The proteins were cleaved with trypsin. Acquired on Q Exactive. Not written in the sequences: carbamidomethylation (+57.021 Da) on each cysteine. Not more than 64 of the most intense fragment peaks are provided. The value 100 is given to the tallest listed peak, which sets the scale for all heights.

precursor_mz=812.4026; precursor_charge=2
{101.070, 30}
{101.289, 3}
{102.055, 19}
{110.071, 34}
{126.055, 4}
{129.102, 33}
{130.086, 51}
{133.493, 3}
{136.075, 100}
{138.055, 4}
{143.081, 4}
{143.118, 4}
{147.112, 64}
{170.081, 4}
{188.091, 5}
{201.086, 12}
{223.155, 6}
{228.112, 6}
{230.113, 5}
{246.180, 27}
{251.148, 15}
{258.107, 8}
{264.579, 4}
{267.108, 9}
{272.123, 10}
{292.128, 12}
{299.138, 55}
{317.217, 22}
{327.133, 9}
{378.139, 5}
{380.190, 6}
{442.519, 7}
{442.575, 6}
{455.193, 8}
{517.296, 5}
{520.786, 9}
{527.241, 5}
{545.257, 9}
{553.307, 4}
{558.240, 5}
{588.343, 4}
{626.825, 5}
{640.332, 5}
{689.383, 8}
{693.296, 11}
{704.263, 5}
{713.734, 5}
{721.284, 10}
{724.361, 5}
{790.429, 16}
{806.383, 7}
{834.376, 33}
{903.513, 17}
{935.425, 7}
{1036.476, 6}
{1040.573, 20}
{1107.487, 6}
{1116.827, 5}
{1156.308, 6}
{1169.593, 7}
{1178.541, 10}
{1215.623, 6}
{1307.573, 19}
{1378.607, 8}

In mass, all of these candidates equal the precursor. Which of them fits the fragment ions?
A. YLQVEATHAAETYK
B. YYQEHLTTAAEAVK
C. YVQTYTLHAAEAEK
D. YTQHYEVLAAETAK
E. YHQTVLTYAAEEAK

Option B: YYQEHLTTAAEAVK. Matching b and y ions: 1 for A, 20 for B, 1 for C, 2 for D and 1 for E.

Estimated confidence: confident
Peak labels: 101.07 imm Q, 102.06 imm E, 110.07 imm H, 129.10 y1-H2O, 130.09 y1-NH3, 136.08 imm Y, 143.08 internal AA, 147.11 y1, 201.09 internal AE, 223.16 internal HL-CO, 230.11 internal QE-CO, 246.18 y2, 251.15 internal HL, 258.11 internal QE, 267.11 internal EH, 272.12 internal AAE, 292.13 internal YQ, 299.14 a2, 317.22 y3, 327.13 b2, 380.19 internal EHL, 455.19 b3, 517.30 y5, 520.79 y10^2, 545.26 b9-H2O^2, 588.34 y6, 640.33 y12-H2O^2, 689.38 y7, 693.30 a5, 704.26 b5-NH3, 721.28 b5, 790.43 y8, 806.38 a6, 834.38 b6, 903.51 y9, 935.43 b7, 1036.48 b8, 1040.57 y10, 1169.59 y11, 1178.54 b10, 1307.57 b11, 1378.61 b12